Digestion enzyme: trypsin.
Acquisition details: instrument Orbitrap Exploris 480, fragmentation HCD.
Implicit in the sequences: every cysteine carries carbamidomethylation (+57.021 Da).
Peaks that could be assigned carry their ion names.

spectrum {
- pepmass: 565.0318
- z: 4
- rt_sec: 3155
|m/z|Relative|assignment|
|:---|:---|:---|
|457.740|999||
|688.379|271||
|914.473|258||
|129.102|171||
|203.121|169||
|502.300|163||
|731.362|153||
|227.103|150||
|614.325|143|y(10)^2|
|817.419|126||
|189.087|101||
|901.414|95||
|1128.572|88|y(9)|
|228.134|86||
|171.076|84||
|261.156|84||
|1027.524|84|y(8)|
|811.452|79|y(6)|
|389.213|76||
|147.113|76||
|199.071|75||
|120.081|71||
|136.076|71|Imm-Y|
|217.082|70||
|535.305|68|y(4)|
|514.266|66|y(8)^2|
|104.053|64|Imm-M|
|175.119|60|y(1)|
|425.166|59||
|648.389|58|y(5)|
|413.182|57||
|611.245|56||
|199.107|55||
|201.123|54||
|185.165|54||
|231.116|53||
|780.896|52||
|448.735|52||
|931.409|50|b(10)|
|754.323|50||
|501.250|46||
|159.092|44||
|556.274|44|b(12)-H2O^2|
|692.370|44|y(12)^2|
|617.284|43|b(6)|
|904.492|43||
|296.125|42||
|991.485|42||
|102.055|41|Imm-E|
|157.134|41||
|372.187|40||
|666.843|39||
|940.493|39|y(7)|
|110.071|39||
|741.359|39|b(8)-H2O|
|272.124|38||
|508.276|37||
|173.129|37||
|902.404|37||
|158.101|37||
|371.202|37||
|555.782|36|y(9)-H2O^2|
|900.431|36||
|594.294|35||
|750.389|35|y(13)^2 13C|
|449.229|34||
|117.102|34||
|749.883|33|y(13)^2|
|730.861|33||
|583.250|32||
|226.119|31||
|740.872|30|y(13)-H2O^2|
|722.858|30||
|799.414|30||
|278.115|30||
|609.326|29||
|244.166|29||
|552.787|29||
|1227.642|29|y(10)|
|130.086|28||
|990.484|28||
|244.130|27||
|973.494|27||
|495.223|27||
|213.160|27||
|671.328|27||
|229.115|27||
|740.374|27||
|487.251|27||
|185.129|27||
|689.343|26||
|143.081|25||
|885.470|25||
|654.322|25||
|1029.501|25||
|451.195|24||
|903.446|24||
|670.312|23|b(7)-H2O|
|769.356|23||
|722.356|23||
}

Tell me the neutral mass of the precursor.
Taking the proton mass 1.00728 off the m/z and then multiplying by 4 gives 2256.098 Da.

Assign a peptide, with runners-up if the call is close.
NSKESAAADGVVTSEYITMKR
Reliability: 99%
Probably co-isolated: ESPEWLQNK [z=2] - y(1) = 147.113, b(2) = 217.082, y(2) = 261.156, y(3) = 389.213, y(4) = 502.300, y(5) = 688.379, y(6) = 817.419, y(7) = 914.473